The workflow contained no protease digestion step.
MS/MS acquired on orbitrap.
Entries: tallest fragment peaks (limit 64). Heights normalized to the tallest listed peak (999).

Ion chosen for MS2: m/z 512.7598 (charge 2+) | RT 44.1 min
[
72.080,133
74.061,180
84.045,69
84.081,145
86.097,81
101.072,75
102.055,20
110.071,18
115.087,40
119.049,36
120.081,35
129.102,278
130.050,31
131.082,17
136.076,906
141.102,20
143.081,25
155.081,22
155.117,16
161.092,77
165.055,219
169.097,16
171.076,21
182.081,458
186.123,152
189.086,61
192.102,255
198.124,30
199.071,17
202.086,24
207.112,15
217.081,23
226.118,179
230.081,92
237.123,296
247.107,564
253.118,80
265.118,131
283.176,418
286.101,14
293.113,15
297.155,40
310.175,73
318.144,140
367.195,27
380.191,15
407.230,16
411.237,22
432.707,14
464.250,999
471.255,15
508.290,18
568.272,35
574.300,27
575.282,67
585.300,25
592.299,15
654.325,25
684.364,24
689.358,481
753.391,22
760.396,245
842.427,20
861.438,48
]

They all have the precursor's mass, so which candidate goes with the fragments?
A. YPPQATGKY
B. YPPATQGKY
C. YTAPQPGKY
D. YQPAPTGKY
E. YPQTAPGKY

Answer C: YTAPQPGKY.

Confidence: 0.99
Assigned peaks:
- imm(T), 74.061
- imm(Q-NH3), 84.045
- imm(K-NH3), 84.081
- imm(Q), 101.072
- imm(Y), 136.076
- int. AP-CO, 141.102
- int. PG, 155.081
- int. AP, 169.097
- y1, 182.081
- int. GK, 186.123
- int. PQ-CO, 198.124
- int. PQ, 226.118
- a2, 237.123
- b2-H2O, 247.107
- b2, 265.118
- int. PGK, 283.176
- int. APQ, 297.155
- y2, 310.175
- b3-H2O, 318.144
- y3, 367.195
- int. PQPG, 380.191
- int. QPGK, 411.237
- y4, 464.250
- int. PQPGK, 508.290
- y5-NH3, 575.282
- y5, 592.299
- y6, 689.358
- y7, 760.396
- y8, 861.438